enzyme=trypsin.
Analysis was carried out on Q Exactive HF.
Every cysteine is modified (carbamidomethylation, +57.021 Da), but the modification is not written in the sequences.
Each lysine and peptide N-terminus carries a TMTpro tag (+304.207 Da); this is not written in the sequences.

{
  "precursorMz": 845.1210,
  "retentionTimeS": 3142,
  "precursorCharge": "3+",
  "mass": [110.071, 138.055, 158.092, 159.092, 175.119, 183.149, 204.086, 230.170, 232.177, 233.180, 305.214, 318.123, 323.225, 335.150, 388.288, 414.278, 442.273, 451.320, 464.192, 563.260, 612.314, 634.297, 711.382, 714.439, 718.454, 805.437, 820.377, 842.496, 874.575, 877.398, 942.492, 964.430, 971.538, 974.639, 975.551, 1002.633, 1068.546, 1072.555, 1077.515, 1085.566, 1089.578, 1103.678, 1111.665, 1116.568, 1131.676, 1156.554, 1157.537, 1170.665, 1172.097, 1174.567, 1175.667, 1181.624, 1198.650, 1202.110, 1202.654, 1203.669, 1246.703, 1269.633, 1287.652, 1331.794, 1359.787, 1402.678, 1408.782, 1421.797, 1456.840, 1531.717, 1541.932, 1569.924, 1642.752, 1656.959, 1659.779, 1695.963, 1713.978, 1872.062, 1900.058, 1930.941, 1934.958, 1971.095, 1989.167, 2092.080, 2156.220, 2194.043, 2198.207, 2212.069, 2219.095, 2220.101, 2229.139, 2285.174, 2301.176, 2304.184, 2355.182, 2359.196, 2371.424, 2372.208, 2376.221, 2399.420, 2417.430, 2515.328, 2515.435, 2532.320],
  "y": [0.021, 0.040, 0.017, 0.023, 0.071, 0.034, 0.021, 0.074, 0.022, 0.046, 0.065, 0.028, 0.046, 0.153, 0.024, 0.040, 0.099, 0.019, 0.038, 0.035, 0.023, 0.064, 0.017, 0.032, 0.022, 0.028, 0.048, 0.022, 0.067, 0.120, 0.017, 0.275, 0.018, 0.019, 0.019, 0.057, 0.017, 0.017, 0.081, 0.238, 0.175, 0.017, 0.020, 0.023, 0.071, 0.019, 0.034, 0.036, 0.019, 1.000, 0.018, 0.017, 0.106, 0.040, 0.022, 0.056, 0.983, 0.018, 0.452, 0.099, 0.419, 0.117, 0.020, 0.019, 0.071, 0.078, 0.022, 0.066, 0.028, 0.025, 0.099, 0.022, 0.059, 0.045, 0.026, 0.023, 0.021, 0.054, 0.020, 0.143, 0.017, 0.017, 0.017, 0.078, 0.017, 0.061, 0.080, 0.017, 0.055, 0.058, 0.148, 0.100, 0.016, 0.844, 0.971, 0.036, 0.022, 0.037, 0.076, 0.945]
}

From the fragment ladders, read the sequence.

Precursor: m/z 845.1210; charge: 3+; neutral mass: 2532.341 Da.

Reading the y ions from the C-terminus, with water plus a proton (19.018) as the start:
y1 175.119: +156.101 = R
y2 335.150: +160.031 = C(+57.02)
y3 464.192: +129.042 = E
y4 563.260: +99.068 = V
y5 634.297: +71.037 = A
y6 820.377: +186.080 = W
y7 877.398: +57.021 = G
y8 964.430: +87.032 = S
y9 1077.515: +113.085 = L/I
y10 1174.567: +97.052 = P
y11 1287.652: +113.085 = L/I
y12 1402.678: +115.026 = D
y13 1531.717: +129.039 = E
y14 1659.779: +128.062 = Q
y15 2092.080: +432.301 = K(+304.21)
Last y ion to whole peptide (MH+): 441.27 = H with the terminal +304.21

b series (read from the N-terminus; start 1.007, a proton):
b1 442.273: +441.266 = H with the terminal +304.21
b2 874.575: +432.302 = K(+304.21)
b3 1002.633: +128.058 = Q
b4 1131.676: +129.043 = E
b5 1246.703: +115.027 = D
b6 1359.787: +113.084 = L/I
b7 1456.840: +97.053 = P
b8 1569.924: +113.084 = L/I
b9 1656.959: +87.035 = S
b10 1713.978: +57.019 = G
b11 1900.058: +186.080 = W
b12 1971.095: +71.037 = A

Peptide matched to the spectrum: HKQEDIPISGWAVECR, computed mass 2532.340 Da. Telling L from I takes more than these masses.

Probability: 0.99
Peak assignments: 175.119 -> y1; 335.150 -> y2; 464.192 -> y3; 563.260 -> y4; 634.297 -> y5; 820.377 -> y6; 877.398 -> y7; 964.430 -> y8; 1077.515 -> y9; 1174.567 -> y10; 1287.652 -> y11; 1402.678 -> y12; 1531.717 -> y13; 1659.779 -> y14; 2092.080 -> y15; 442.273 -> b1; 874.575 -> b2; 1002.633 -> b3; 1131.676 -> b4; 1246.703 -> b5; 1359.787 -> b6; 1456.840 -> b7; 1569.924 -> b8; 1656.959 -> b9; 1713.978 -> b10; 1900.058 -> b11; 1971.095 -> b12; 158.092 -> y1-NH3; 318.123 -> y2-NH3; 1156.554 -> y10-H2O; 1157.537 -> y10-NH3; 1269.633 -> y11-H2O; 1642.752 -> y14-NH3; 1695.963 -> b10-H2O; 414.278 -> a1; 974.639 -> a3; 1103.678 -> a4; 1331.794 -> a6; 1541.932 -> a8; 1872.062 -> a11; 612.314 -> internal PISGWA; 805.437 -> internal KQED; 110.071 -> imm. H; 159.092 -> imm. W; 305.214 -> tag ion